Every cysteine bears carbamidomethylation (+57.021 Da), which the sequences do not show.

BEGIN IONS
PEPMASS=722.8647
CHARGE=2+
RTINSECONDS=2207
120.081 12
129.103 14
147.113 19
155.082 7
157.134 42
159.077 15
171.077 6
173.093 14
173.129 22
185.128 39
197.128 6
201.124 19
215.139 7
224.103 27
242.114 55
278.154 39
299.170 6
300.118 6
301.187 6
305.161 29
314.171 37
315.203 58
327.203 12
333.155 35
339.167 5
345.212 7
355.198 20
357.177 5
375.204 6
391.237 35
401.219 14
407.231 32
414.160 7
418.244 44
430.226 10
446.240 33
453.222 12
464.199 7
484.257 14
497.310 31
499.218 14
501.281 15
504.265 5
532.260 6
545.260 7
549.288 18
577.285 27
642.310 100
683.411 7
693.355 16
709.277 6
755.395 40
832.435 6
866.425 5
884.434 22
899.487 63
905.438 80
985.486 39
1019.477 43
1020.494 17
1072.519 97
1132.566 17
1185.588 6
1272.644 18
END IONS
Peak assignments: 147.113 y1, 315.203 y3, 430.226 y4, 545.260 y5, 642.310 y6, 755.395 y7, 884.434 y8, 985.486 y9, 1072.519 y10, 1272.644 y12, 173.093 b2, 129.103 y1-H2O, 201.124 y2-NH3, 866.425 y8-H2O, 155.082 b2-H2O, 242.114 b3-H2O, 355.198 b4-H2O
Peptide: ATSISTQ[Deamidated]LPDDPAK
Probability: 99%
Close rivals: -
Theoretical neutral mass: 1443.7093 Da | Precursor error: +3.8 ppm | Intensity explained: 37% | Cleavages seen: 10 of 13 | Neutral mass: 1443.715 Da

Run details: The sample was obtained from Homo sapiens. Protease used: trypsin. For these spectra the fragmentation method was HCD.